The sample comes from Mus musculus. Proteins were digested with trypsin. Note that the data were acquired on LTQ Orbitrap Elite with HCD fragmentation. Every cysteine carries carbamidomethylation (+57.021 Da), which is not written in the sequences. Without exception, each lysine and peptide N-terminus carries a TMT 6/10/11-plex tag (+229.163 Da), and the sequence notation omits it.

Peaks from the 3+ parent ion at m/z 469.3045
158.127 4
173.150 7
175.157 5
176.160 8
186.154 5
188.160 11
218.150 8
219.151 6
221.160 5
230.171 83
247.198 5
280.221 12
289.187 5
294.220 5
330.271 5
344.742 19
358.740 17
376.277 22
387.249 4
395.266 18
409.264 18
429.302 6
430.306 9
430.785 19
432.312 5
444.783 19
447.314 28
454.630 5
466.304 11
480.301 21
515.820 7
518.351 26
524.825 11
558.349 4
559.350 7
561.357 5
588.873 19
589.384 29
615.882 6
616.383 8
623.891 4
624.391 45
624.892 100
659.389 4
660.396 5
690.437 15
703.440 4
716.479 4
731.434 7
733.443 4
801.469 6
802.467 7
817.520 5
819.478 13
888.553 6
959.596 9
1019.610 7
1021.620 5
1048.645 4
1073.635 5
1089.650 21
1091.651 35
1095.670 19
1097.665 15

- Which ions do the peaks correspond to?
  376.277: y1
447.314: y2
518.351: y3
589.384: y4
690.437: y5
819.478: y6
294.220: b1++
716.479: b2
358.740: b2++
817.520: b3
409.264: b3++
888.553: b4
444.783: b4++
959.596: b5
480.301: b5++
515.820: b6++
429.302: y2-H2O
801.469: y6-H2O
230.171: whole tag

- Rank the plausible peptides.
  KETAAAK, probability 0.99

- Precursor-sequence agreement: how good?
  +0.5 ppm, based on a calculated m/z of 469.3042.

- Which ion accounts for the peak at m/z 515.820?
  For m/z 515.820, the assignment is b6++: the first 6 residues (KETAAA), charge 2+.

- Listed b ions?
  b1, b2, b3, b4, b5 and b6.

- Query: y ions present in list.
  y1, y2, y3, y4, y5 and y6.